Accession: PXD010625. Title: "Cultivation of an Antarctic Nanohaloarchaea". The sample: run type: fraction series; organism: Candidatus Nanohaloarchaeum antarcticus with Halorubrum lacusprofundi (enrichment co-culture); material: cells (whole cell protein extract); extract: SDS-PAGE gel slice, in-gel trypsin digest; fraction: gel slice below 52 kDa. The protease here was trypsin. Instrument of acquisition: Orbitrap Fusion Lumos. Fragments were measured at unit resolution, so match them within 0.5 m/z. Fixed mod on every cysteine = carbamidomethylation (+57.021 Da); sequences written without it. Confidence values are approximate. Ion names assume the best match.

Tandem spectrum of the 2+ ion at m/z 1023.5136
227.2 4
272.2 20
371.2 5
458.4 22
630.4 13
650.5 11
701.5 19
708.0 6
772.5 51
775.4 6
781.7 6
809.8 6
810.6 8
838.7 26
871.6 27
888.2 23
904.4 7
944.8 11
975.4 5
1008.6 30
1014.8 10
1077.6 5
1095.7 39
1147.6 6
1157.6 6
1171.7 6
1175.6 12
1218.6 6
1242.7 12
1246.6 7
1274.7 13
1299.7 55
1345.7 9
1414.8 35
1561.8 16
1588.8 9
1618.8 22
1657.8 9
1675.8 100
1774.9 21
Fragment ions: y4 at 458.4, y6 +GD at 630.4, y7 +A at 701.5, y8 +A at 772.5, y9 +V at 871.6, y10 +H at 1008.6, y11 +S at 1095.7, y12 +F at 1242.7, y13 +G at 1299.7, y13^2+ at 650.5, y14 +D at 1414.8, y14^2+ at 708.0, y15 +F at 1561.8, y15^2+ at 781.7, y16 +G at 1618.8, y16^2+ at 809.8, y17 +G at 1675.8, y17^2+ at 838.7, y18 +V at 1774.9, y18^2+ at 888.2, y19^2+ +L at 944.8, b3 +SAL at 272.2, b4 +V at 371.2, b12 at 1175.6, b13 +V at 1274.7, b14 +A at 1345.7, b17 +AGD at 1588.8, y11-H2O at 1077.6, y17-H2O at 1657.8, b12-H2O at 1157.6, a12 at 1147.6, a13 at 1246.6, precursor-H2O^2+ at 1014.8
Proposed sequence: SALVGGFDGFSHVAAGDLIGR (0.90)
Elemental formula: C91H140N26O28
Calculated monoisotopic mass: 2045.0330 Da
Mass error: -10.0 ppm
Matched intensity: 94%
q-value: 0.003
Neutral mass: 2045.013 Da